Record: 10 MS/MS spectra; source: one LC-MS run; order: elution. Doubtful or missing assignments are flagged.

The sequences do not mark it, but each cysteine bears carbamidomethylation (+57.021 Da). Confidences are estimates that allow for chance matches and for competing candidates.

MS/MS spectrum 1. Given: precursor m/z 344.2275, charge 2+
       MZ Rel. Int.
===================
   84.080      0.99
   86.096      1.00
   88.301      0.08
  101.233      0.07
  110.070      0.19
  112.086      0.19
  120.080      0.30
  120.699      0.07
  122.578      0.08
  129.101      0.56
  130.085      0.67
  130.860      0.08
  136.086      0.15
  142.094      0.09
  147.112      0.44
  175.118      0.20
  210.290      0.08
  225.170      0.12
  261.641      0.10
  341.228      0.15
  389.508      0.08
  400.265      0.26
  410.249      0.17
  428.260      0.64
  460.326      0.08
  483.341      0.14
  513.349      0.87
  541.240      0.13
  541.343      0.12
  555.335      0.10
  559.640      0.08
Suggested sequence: unidentified

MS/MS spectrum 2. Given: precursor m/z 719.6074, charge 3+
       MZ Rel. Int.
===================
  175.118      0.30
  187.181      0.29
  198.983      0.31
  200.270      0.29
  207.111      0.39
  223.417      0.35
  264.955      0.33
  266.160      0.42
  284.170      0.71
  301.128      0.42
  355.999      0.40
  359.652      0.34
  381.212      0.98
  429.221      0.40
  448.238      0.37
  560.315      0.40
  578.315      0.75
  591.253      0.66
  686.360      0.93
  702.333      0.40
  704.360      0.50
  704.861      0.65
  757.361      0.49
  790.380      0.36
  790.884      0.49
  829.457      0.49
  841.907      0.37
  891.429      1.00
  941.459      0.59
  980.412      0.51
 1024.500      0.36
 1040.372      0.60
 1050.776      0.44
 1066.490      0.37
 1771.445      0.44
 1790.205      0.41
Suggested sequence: none found

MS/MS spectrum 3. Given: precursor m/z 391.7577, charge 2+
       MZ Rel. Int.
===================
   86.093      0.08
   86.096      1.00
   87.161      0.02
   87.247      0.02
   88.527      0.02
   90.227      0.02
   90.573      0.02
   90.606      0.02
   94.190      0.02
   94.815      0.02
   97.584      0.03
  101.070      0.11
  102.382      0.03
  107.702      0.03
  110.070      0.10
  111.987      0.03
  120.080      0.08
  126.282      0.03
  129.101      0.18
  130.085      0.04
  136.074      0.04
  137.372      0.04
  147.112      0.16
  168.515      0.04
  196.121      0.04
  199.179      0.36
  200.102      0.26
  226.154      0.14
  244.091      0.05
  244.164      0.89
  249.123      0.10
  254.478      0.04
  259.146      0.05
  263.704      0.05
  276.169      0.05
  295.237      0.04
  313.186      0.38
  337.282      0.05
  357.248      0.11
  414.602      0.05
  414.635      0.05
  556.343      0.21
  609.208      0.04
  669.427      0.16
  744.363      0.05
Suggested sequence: ILAQIPK
Certainty: very likely, 85%
Alternatives: another sequence or form (long shot, 15%)
Precursor error: -6.8 ppm
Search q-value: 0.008
Species: Flavobacterium johnsoniae
Order not shown by the fragments: A3-Q4
Fragment assignments:
86.096,L/I immonium
244.164,y2
313.186,int. LAQ
199.179,a2
200.102,int. AQ
556.343,y5
129.101,y1-H2O
147.112,y1
669.427,y6
226.154,y2-H2O
357.248,y3
101.070,Q immonium
130.085,y1-NH3

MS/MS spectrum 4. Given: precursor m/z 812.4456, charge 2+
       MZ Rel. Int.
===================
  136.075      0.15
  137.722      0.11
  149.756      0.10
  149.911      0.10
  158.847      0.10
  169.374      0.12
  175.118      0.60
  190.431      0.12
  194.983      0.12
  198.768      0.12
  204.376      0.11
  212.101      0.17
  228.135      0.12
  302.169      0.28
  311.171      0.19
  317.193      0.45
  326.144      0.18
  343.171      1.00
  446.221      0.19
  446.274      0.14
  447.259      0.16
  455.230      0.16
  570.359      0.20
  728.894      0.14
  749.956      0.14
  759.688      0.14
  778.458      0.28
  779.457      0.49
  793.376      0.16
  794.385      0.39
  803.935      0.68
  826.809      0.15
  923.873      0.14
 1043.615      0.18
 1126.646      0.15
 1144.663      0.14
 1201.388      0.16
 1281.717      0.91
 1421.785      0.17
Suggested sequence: RADHTITNLTNIVR
Certainty: very likely, 90%
Precursor error: -5.3 ppm
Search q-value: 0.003
Species: Flavobacterium johnsoniae
Order not shown by the fragments: R1-D3, I6-N8, L9-V13
Fragment assignments:
343.171,b3
1281.717,y11
803.935,precursor-NH3²⁺
175.118,y1
446.221,b8-H2O²⁺
1043.615,y9
326.144,b3-NH3
455.230,b8²⁺
1126.646,y10-H2O
1144.663,y10
228.135,int. NL

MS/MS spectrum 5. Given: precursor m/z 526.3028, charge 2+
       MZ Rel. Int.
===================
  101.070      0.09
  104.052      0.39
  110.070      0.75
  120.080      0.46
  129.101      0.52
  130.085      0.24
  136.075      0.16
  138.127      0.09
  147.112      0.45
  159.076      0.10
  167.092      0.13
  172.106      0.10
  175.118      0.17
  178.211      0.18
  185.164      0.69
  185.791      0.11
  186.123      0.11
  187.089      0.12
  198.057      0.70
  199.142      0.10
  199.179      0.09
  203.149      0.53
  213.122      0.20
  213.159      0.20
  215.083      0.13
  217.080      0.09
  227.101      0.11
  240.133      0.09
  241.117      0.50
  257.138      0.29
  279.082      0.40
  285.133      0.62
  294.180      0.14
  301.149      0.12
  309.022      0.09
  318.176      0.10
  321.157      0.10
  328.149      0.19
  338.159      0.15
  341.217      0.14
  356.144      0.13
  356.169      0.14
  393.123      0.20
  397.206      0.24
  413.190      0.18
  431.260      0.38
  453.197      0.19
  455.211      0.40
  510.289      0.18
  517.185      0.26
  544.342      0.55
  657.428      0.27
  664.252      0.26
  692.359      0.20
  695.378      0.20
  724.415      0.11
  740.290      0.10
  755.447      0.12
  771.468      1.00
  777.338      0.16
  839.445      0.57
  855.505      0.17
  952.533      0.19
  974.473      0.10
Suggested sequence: VLDTIISYK
Certainty: very likely, 90%
Precursor error: -4.8 ppm
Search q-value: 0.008
Species: Flavobacterium johnsoniae
Order not shown by the fragments: T4-I5, S7-Y8
Fragment assignments:
185.164,a2
839.445,y7
129.101,y1-H2O
147.112,y1
397.206,y3
130.085,y1-NH3
213.159,b2
952.533,y8
510.289,y4
136.075,Y immonium
724.415,y6

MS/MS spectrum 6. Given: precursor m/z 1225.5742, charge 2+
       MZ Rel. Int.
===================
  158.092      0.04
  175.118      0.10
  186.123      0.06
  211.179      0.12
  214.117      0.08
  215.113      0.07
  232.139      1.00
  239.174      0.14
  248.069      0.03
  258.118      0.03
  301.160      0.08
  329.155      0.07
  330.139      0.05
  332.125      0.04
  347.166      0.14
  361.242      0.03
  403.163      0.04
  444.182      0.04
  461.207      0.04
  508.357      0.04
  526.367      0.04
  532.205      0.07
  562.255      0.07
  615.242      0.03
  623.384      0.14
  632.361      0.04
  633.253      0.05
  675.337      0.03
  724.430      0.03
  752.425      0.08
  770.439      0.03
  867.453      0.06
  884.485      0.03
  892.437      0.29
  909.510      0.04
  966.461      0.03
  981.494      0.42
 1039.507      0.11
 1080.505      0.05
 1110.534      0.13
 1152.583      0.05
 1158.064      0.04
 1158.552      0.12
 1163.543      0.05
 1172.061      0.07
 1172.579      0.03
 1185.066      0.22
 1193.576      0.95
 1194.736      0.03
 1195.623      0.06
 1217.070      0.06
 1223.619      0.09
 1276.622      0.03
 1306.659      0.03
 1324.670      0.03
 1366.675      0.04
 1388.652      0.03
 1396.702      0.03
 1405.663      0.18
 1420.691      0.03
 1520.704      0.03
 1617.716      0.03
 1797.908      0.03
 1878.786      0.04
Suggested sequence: unassigned

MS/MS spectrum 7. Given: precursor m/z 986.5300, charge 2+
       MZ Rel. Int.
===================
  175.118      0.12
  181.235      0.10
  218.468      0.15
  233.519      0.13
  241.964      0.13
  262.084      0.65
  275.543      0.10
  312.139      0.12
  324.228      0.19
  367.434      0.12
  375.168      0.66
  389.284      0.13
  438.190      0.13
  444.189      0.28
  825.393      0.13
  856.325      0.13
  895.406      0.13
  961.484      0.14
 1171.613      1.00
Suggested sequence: M[Oxidation]NLSILIPLLNEEESLK
Certainty: very likely, 90%
Precursor error: -7.3 ppm
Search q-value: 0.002
Species: Flavobacterium johnsoniae
Order not shown by the fragments: M1-N2, S4-I7, P8-L9, L10-K17
Fragment assignments:
1171.613,y10
375.168,b3
262.084,b2
444.189,b4-H2O
324.228,int. LIP
961.484,y8

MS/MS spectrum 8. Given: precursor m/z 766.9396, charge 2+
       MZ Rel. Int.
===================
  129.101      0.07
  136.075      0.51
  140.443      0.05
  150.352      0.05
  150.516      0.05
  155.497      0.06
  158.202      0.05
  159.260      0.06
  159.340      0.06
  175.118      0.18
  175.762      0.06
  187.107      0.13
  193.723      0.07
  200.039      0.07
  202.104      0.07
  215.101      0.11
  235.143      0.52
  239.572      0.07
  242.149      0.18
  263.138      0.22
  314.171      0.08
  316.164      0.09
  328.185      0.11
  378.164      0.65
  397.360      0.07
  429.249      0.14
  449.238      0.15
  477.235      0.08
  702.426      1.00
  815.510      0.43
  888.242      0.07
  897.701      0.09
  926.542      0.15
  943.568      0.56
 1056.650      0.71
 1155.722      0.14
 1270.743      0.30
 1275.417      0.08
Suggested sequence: unidentified

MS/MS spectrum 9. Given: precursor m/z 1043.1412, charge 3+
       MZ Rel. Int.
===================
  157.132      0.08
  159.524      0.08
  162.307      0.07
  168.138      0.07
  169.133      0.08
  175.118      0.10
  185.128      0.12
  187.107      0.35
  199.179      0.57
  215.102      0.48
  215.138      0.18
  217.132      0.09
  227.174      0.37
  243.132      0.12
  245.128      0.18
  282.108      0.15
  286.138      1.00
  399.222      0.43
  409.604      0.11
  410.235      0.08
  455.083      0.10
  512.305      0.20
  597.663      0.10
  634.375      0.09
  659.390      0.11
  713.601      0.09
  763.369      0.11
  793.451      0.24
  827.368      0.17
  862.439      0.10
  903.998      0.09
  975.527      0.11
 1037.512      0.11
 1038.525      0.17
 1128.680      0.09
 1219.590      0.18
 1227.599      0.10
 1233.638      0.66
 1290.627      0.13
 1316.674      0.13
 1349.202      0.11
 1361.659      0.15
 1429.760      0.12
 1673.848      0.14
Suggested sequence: DVALLIDGEESWMQDAADELVTEM[Oxidation]M[Oxidation]RK
Certainty: toss-up, 55%
Alternatives: another sequence or form (toss-up, 45%)
Fragment assignments:
286.138,b3
215.102,b2
399.222,b4
187.107,a2
512.305,b5
1219.590,y10-CH4SO
827.368,y6
1361.659,y12-CH4SO
1290.627,y11-CH4SO
1037.512,b10-H2O
763.369,y6-CH4SO
975.527,y8-CH4SO
862.439,y7-CH4SO

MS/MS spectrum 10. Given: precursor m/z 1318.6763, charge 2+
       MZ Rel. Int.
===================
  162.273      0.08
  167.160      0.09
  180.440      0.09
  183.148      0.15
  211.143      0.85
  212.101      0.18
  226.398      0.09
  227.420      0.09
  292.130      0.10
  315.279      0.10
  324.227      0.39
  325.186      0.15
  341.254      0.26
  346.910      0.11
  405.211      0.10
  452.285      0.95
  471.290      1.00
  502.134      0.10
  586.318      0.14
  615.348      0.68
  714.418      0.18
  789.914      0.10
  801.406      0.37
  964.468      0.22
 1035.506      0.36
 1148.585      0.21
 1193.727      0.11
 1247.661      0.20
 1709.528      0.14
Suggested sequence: unknown

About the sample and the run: The specimen is from Flavobacterium johnsoniae UW101. Recorded for this sample: strain: UW101; material: soluble fraction; extract: SDS-PAGE gel bands, trypsin digest. Protease: trypsin. The mass spectrometer used for acquisition was Orbitrap Fusion Lumos.